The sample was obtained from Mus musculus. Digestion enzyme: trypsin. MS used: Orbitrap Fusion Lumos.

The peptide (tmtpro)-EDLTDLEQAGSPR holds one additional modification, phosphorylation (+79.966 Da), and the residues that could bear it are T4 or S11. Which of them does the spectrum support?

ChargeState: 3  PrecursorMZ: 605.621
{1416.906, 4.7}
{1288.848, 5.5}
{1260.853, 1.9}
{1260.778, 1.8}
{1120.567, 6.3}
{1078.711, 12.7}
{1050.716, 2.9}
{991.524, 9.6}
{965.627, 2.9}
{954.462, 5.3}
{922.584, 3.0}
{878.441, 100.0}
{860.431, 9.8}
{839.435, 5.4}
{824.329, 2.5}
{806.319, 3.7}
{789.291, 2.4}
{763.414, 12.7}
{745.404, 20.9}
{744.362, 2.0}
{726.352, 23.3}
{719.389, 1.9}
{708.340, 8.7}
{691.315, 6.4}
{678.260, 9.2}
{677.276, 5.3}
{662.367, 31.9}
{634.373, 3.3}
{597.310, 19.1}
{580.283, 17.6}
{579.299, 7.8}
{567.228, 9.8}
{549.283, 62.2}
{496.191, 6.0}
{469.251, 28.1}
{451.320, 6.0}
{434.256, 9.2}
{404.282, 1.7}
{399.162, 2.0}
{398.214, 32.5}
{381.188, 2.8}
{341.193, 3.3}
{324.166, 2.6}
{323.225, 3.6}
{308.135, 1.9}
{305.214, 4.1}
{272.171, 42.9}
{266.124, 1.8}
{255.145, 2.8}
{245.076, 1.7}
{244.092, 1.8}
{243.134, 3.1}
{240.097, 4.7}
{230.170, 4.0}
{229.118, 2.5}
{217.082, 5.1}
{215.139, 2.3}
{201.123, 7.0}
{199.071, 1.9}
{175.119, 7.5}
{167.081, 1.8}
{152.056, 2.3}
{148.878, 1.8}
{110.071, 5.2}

(tmtpro)-EDLTDLEQAGS(ph)PR, with S11 as the site. The ion evidence from y5 at 567.228, b4 at 763.414 and b5 at 878.441 matches a modified S11 and not a modification on T4.

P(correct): 0.99
Fragment annotation: [(175.119, "y1"), (199.071, "internal TD-H2O"), (201.123, "internal DL-CO"), (215.139, "internal LT"), (217.082, "internal TD"), (229.118, "internal DL"), (243.134, "internal LE"), (255.145, "y2-NH3"), (272.171, "y2"), (305.214, "cleaved tag"), (341.193, "y3-H3PO4"), (398.214, "y4-H3PO4"), (434.256, "b1"), (469.251, "y5-H3PO4"), (496.191, "y4"), (549.283, "b2"), (567.228, "y5"), (597.310, "y6-H3PO4"), (634.373, "a3"), (662.367, "b3"), (677.276, "y6-H2O"), (678.260, "y6-NH3"), (726.352, "y7-H3PO4"), (745.404, "b4-H2O"), (763.414, "b4"), (806.319, "y7-H2O"), (824.329, "y7"), (839.435, "y8-H3PO4"), (860.431, "b5-H2O"), (878.441, "b5"), (954.462, "y9-H3PO4"), (991.524, "b6"), (1120.567, "b7")]